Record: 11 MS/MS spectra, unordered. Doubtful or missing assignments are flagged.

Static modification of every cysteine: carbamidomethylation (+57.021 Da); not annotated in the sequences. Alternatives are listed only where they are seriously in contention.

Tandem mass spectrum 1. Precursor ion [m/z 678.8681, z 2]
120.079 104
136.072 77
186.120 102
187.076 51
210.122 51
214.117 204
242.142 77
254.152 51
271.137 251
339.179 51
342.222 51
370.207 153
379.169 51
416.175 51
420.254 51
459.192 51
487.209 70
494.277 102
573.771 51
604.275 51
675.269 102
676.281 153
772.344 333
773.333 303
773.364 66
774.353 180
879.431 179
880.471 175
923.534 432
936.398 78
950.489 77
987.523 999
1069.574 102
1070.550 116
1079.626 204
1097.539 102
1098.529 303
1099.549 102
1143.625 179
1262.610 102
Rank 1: NVGVPLQDLM[Oxidation]VR, probability 90%
PTMs: oxidation on M10
Precursor mass error: -1.1 ppm
Explained intensity: 35%
What each peak is: 186.12 -> a2+ | 214.12 -> b2+ | 271.14 -> b3+ | 370.21 -> b4+ | 494.28 -> y8++ | 987.52 -> y8+ | 1069.57 -> y9-NH3+ | 1143.63 -> y10+

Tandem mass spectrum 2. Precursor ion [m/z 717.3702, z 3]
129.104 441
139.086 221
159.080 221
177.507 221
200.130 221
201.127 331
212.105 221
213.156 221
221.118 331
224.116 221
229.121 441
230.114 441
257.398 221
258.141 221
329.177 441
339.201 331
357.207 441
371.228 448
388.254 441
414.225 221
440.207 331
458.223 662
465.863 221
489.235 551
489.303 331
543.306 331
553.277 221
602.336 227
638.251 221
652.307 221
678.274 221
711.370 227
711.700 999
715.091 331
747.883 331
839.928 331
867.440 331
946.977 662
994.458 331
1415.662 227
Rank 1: EKVDALNREVEQHLNAER, probability 90%
PTMs: none
Precursor mass error: +0.5 ppm
Explained intensity: 34%
Taxon: Sus scrofa
What each peak is: 258.14 -> b2+ | 339.20 -> b3-H2O+ | 357.21 -> b3+ | 489.24 -> y4+ | 602.34 -> y5+ | 711.37 -> precursor-H2O+++ | 711.70 -> precursor-NH3+++ | 747.88 -> y12++ | 839.93 -> y14++ | 867.44 -> y7+ | 946.98 -> y16++

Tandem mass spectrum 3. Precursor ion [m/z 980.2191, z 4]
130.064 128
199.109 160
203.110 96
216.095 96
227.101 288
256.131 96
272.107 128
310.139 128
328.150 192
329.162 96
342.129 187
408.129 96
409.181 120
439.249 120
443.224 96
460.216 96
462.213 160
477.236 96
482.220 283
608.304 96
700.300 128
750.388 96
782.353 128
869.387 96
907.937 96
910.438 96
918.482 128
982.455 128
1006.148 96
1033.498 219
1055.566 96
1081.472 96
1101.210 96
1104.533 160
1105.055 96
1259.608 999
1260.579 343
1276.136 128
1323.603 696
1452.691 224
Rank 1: ASMPETTALGAAMAAGAAHGVDVWSLKPEDLSTVMM[Oxidation]ER, probability 30%; alternatively ASMPETTALGAAMAAGAAHGVDVWSLKPEDLSTVM[Oxidation]MER, probability 30%; alternatively something else, probability 40%
Too few site-determining ions to place the modification firmly.
What each peak is (top candidate): 272.11 -> b3-H2O+ | 310.14 -> int. PET-H2O | 328.15 -> int. PET | 342.13 -> int. PED | 409.18 -> int. HGVD | 700.30 -> b7-H2O+ | 782.35 -> y6+ | 869.39 -> y7+ | 907.94 -> y35++++ | 910.44 -> y15-H2O++ | 982.46 -> y8+ | 1006.15 -> y29+++ | 1033.50 -> y9-CH4SO+ | 1101.21 -> y32+++ | 1104.53 -> y19++ | 1323.60 -> y11+

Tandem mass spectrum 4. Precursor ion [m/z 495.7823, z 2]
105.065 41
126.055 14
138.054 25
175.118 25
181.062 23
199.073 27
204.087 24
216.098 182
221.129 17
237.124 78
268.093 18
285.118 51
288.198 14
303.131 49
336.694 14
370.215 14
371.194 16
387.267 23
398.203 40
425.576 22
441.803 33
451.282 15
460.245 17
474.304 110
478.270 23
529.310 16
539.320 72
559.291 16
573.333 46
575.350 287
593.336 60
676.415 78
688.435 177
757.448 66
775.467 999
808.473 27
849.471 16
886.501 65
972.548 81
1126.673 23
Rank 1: SGASLTLSVR, probability 99%
PTMs: none
Precursor mass error: -0.5 ppm
Explained intensity: 70%
Taxon: Sus scrofa
What each peak is: 175.12 -> y1+ | 216.10 -> b3+ | 285.12 -> b4-H2O+ | 303.13 -> b4+ | 398.20 -> b5-H2O+ | 474.30 -> y4+ | 575.35 -> y5+ | 688.44 -> y6+ | 757.45 -> y7-H2O+ | 775.47 -> y7+ | 886.50 -> y9-NH3+

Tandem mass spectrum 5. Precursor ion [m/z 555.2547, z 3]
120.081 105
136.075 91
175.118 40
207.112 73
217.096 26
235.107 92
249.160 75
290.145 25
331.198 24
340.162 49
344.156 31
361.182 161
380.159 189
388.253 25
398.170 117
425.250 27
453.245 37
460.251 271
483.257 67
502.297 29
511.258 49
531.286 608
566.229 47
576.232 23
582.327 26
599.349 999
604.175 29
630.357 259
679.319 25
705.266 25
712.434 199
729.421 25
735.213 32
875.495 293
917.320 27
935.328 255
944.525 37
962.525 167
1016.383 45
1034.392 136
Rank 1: VTMEDEDDVVAVADR, probability 99%
PTMs: none
Precursor mass error: +1.0 ppm
Explained intensity: 39%
What each peak is: 175.12 -> y1+ | 290.15 -> y2+ | 344.16 -> y3-NH3+ | 361.18 -> y3+ | 460.25 -> y4+ | 531.29 -> y5+ | 576.23 -> b5+ | 630.36 -> y6+ | 729.42 -> y7+ | 917.32 -> b8-H2O+ | 935.33 -> b8+ | 1016.38 -> b9-H2O+ | 1034.39 -> b9+

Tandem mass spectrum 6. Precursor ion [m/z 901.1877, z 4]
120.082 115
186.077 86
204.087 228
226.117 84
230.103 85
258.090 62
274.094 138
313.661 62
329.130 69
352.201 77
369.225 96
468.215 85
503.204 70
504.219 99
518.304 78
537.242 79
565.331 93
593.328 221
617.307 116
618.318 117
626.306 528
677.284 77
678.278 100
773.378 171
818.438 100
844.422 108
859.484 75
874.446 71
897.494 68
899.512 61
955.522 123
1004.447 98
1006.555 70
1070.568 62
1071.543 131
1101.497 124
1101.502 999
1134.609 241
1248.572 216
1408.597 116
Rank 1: FLKEPPFFQPPTSPLPQNQCFPCAFPCPPR, probability 90%
PTMs: only the fixed ones
Precursor mass error: +2.0 ppm
Explained intensity: 44%
Taxon: Sus scrofa
What each peak is: 120.08 -> F immonium | 313.66 -> y5++ | 329.13 -> int. PCA | 352.20 -> y3-NH3+ | 369.23 -> y3+ | 518.30 -> b4+ | 593.33 -> int. PPTSPL | 626.31 -> y5+ | 773.38 -> y6+ | 844.42 -> y7+ | 859.48 -> b7+ | 1004.45 -> y8+ | 1006.56 -> b8+ | 1101.50 -> y9+ | 1134.61 -> b9+ | 1248.57 -> y10+ | 1408.60 -> y11+

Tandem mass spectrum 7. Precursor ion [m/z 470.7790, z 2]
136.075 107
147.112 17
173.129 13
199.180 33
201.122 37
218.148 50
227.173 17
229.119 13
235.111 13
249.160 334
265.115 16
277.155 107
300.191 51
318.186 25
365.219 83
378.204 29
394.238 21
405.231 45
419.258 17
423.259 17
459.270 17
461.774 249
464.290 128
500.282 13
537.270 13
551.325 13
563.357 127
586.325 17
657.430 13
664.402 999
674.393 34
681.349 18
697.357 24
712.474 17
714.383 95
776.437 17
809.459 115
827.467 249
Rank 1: LYTVVFAK, probability 99%
PTMs: none
Precursor mass error: +0.5 ppm
Explained intensity: 86%
What each peak is: 136.08 -> Y immonium | 147.11 -> y1+ | 201.12 -> y2-NH3+ | 218.15 -> y2+ | 249.16 -> a2+ | 277.16 -> b2+ | 300.19 -> int. TVV | 365.22 -> y3+ | 378.20 -> b3+ | 405.23 -> y7-H2O++ | 461.77 -> precursor-H2O++ | 464.29 -> y4+ | 563.36 -> y5+ | 664.40 -> y6+ | 776.44 -> b7-H2O+ | 809.46 -> y7-H2O+ | 827.47 -> y7+

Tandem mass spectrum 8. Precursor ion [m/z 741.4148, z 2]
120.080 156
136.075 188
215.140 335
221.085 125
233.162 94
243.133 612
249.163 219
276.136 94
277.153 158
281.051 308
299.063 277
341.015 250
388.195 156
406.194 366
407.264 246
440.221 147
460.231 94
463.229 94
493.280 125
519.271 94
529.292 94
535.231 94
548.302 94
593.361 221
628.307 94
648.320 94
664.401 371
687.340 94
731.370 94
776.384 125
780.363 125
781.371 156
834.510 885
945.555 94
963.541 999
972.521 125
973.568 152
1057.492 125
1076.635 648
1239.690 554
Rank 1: LEYLEGIASVFLK, probability 99%
PTMs: none
Precursor mass error: -1.8 ppm
Explained intensity: 64%
What each peak is: 120.08 -> F immonium | 136.08 -> Y immonium | 215.14 -> a2+ | 243.13 -> b2+ | 277.15 -> int. YL | 406.19 -> b3+ | 407.26 -> y3+ | 519.27 -> b4+ | 593.36 -> y5+ | 648.32 -> b5+ | 664.40 -> y6+ | 687.34 -> b6-H2O+ | 834.51 -> y8+ | 963.54 -> y9+ | 1076.64 -> y10+ | 1239.69 -> y11+

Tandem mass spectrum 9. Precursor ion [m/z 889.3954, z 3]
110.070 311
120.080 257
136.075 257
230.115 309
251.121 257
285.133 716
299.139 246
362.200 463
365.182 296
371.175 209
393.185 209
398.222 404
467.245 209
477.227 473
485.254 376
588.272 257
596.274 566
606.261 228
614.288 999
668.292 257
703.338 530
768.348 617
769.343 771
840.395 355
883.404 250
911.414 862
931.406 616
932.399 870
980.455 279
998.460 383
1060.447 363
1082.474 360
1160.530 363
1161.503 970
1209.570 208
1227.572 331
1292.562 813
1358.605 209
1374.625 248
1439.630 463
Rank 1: FHLSEPEASTQFMTQYYQDSQK as its M+1 isotope, probability 90%
PTMs: none
Explained intensity: 61%
What each peak is: 110.07 -> H immonium | 120.08 -> F immonium | 136.08 -> Y immonium | 230.12 -> y4-H2O++ | 285.13 -> b2+ | 362.20 -> y3+ | 398.22 -> b3+ | 467.25 -> b4-H2O+ | 477.23 -> y4+ | 485.25 -> b4+ | 588.27 -> y5-NH3+ | 596.27 -> b5-H2O+ | 614.29 -> b5+ | 768.35 -> y6+ | 840.40 -> b7+ | 883.40 -> precursor-NH3+++ | 911.41 -> b8+ | 931.41 -> y7+ | 980.46 -> b9-H2O+ | 998.46 -> b9+ | 1082.47 -> y18-NH3++ | 1160.53 -> y9+ | 1209.57 -> b11-H2O+ | 1227.57 -> b11+ | 1374.63 -> b12+

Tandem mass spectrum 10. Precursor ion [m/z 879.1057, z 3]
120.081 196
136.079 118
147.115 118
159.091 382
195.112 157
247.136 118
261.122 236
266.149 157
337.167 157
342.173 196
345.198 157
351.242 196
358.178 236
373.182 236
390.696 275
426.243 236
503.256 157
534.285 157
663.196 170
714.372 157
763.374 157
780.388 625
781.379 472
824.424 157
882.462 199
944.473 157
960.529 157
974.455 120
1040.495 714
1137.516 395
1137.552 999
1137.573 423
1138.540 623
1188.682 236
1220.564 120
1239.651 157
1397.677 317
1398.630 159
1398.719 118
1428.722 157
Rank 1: VAWPAPLPAGFMPYPPYPPCPPGR, probability 90%
PTMs: only the fixed ones
Precursor mass error: +1.4 ppm
Explained intensity: 44%
What each peak is: 120.08 -> F immonium | 159.09 -> W immonium | 266.15 -> int. PAP | 342.17 -> y6++ | 358.18 -> int. PYP | 390.70 -> y7++ | 426.24 -> y4+ | 780.39 -> y7+ | 960.53 -> b10+ | 1040.50 -> y9+ | 1137.55 -> y10+ | 1397.68 -> y12+

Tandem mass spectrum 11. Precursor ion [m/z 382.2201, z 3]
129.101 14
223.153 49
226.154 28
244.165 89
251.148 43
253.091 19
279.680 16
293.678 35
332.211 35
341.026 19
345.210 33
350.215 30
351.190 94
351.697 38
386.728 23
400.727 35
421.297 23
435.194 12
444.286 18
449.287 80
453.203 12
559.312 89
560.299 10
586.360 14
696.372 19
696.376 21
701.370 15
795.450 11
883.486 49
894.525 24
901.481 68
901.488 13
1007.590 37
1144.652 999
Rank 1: HIVVHDVTPK, probability 99%
PTMs: none
Precursor mass error: -1.4 ppm
Explained intensity: 86%
What each peak is: 129.10 -> y1-H2O+ | 223.15 -> a2+ | 226.15 -> y2-H2O+ | 244.17 -> y2+ | 251.15 -> b2+ | 293.68 -> b5++ | 332.21 -> b3-H2O+ | 345.21 -> y3+ | 350.22 -> b3+ | 351.19 -> b6++ | 400.73 -> b7++ | 444.29 -> y4+ | 449.29 -> b4+ | 559.31 -> y5+ | 696.37 -> y6+ | 701.37 -> b6+ | 795.45 -> y7+ | 883.49 -> b8-H2O+ | 901.49 -> b8+ | 1007.59 -> y9+ | 1144.65 -> precursor+

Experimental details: The biological material was derived from Sus scrofa domesticus. Sample details: material: spermatozoa. Digestion protease: trypsin. Mass spectrometer used: TripleTOF 5600.